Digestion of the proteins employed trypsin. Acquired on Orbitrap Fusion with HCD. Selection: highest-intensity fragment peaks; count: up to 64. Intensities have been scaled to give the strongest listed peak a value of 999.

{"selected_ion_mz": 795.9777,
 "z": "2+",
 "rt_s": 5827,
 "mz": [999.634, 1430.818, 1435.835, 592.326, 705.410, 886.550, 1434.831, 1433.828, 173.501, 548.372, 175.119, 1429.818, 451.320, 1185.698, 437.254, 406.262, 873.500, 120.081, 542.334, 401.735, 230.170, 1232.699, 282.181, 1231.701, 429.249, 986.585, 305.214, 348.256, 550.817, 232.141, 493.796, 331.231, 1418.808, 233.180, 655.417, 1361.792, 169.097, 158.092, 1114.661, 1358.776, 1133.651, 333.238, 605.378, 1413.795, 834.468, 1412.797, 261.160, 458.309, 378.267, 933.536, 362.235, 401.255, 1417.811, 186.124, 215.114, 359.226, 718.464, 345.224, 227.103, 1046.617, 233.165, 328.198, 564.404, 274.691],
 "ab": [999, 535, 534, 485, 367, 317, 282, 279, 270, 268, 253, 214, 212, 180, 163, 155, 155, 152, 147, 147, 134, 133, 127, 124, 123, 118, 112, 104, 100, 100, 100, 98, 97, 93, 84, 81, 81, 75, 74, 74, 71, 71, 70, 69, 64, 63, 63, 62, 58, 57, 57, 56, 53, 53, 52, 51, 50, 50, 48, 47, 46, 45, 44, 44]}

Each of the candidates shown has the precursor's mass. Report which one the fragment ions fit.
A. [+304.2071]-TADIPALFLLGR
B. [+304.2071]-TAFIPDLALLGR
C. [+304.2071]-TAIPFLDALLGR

Chosen: A ([+304.2071]-TADIPALFLLGR).

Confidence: 0.99
Fragment annotation:
immonium F: 120.081
y1-NH3: 158.092
int PA: 169.097
y1: 175.119
y2-NH3: 215.114
y2: 232.141
int LF-CO: 233.165
int LF: 261.160
int IPA: 282.181
tag ion: 305.214
y3-NH3: 328.198
y3: 345.224
a1: 378.267
b1: 406.262
int PALF: 429.249
y4: 458.309
int PALFL: 542.334
b3: 592.326
y5: 605.378
int PALFLL: 655.417
b4: 705.410
y6: 718.464
b6: 873.500
y8: 886.550
b7: 986.585
y9: 999.634
y10: 1114.661
b8: 1133.651
y11: 1185.698